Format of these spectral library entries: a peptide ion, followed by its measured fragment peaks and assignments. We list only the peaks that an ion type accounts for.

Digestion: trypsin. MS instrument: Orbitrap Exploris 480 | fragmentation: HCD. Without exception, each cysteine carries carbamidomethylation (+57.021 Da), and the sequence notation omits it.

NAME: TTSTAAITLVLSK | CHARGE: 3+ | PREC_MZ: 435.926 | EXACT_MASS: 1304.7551
129.102 Th, 33 (y_1-18)
130.086 Th, 48 (y_1-17)
143.082 Th, 10 (int(AA))
147.113 Th, 37 (y_1)
161.092 Th, 7 (int(TS-28))
171.076 Th, 17 (int(TS-18))
173.092 Th, 10 (int(TA))
175.108 Th, 34 (a_2)
185.092 Th, 15 (b_2-18)
185.165 Th, 24 (int(LV-28))
189.087 Th, 12 (int(TS))
201.124 Th, 7 (int(LS))
203.103 Th, 25 (b_2)
213.160 Th, 26 (int(LV))
215.139 Th, 56 (y_4-17^2)
216.133 Th, 15 (y_2-18)
234.145 Th, 95 (y_2)
242.114 Th, 19 (int(STA-18))
244.129 Th, 11 (int(TAA))
260.125 Th, 11 (int(STA))
272.124 Th, 14 (b_3-18)
300.192 Th, 8 (int(VLS))
314.207 Th, 39 (int(TLV))
331.161 Th, 12 (int(STAA))
347.229 Th, 81 (y_3)
373.173 Th, 9 (b_4-18)
427.293 Th, 10 (int(ITLV))
444.209 Th, 22 (b_5-18)
446.297 Th, 99 (y_4)
462.223 Th, 11 (b_5)
515.245 Th, 38 (b_6-18)
533.256 Th, 14 (b_6)
559.381 Th, 63 (y_5)
660.428 Th, 100 (y_6)
773.512 Th, 12 (y_7)
826.540 Th, 7 (y_8-18)
897.576 Th, 8 (y_9-18)
END
Confidence in the match: 99%

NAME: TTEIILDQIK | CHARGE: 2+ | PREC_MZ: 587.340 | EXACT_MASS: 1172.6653
129.102 Th, 45 (y_1-18)
130.086 Th, 78 (y_1-17)
147.113 Th, 37 (y_1)
175.108 Th, 61 (a_2)
185.092 Th, 79 (b_2-18)
203.103 Th, 47 (b_2)
260.197 Th, 16 (y_2)
314.135 Th, 65 (b_3-18)
332.145 Th, 34 (b_3)
357.177 Th, 34 (int(LDQ))
371.227 Th, 16 (y_3-17)
388.256 Th, 17 (y_3)
445.229 Th, 13 (b_4)
470.261 Th, 28 (int(ILDQ))
503.283 Th, 46 (y_4)
616.366 Th, 83 (y_5)
729.450 Th, 100 (y_6)
842.534 Th, 54 (y_7)
971.577 Th, 55 (y_8)
END
Confidence in the match: 99%